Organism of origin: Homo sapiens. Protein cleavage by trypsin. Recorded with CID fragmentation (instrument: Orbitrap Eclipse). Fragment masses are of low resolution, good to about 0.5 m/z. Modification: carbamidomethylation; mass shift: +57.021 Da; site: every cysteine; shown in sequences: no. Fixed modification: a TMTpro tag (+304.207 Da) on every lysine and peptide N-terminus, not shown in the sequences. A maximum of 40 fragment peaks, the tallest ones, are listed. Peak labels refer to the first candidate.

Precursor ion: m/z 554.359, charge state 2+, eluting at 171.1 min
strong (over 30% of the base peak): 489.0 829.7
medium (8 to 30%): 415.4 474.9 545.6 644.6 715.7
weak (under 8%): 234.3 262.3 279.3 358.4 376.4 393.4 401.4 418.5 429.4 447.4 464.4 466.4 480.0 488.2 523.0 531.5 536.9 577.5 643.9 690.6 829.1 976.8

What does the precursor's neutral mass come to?
In daltons, 1106.703, from (m/z − 1.00728) × 2.

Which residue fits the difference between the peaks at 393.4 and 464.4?
Gap: 71.0 | Match: alanine (A) | Residue mass: 71.0

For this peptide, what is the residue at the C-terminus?
L/I (leucine or isoleucine).

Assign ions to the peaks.
y2 = 279.3 | y3 = 393.4 | y4 = 464.4 | b1 = 418.5 | b2 = 531.5 | b3 = 644.6 | b4 = 715.7 | b5 = 829.7 | b6 = 976.8 | y4-NH3 = 447.4 | parent-H2O++ = 545.6

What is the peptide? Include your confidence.
ILLANFL - 0.99

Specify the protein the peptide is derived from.
Glucose-6-phosphate isomerase (GPI, P06744), residues 424 to 430.

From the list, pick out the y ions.
y2, y3 and y4.